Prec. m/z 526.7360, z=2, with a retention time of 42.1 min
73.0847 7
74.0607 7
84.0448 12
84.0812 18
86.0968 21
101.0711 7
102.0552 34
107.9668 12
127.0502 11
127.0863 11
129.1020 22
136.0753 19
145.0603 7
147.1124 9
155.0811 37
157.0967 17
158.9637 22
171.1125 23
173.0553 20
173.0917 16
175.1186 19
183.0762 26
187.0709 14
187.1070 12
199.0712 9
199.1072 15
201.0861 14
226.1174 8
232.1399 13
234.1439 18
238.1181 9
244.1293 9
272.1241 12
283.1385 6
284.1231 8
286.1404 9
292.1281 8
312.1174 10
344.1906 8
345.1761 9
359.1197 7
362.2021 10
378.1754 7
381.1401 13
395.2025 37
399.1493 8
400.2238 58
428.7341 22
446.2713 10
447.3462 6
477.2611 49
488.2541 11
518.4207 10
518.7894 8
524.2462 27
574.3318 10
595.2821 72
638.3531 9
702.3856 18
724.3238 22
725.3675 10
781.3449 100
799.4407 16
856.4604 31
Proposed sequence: GDVGEAEYGR
Estimated probability: 99%
Modified residues: none
Monoisotopic mass: 1051.4571 Da
Error: +0.4 ppm
Matched intensity: 37%
Precursor neutral mass: 1051.457 Da
Residues the ladder does not order: G1-D2
Identified fragments: 781.34 [y7]; 595.28 [y5]; 395.20 [y3]; 102.06 [immonium E]; 524.25 [y4]; 724.32 [y6]; 173.06 [b2]; 175.12 [y1]; 136.08 [immonium Y]; 232.14 [y2]; 272.12 [b3]; 84.04 [immonium E-H2O]; 244.13 [a3]; 286.14 [internal VGE]; 145.06 [a2]; 378.18 [y3-NH3]

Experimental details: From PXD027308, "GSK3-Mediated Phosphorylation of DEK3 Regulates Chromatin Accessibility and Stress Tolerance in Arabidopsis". The origin of the sample is Arabidopsis thaliana. Experimental condition: material: seedling nuclei; time: 10 days old; genotype: DEK3 T313D-GFP (phospho-mimic); treatment: GFP immunoprecipitation; extract: anti-GFP pull-down of cross-linked nuclear extract. Protease for the digest: trypsin. Instrument = Q Exactive; fragmentation = HCD.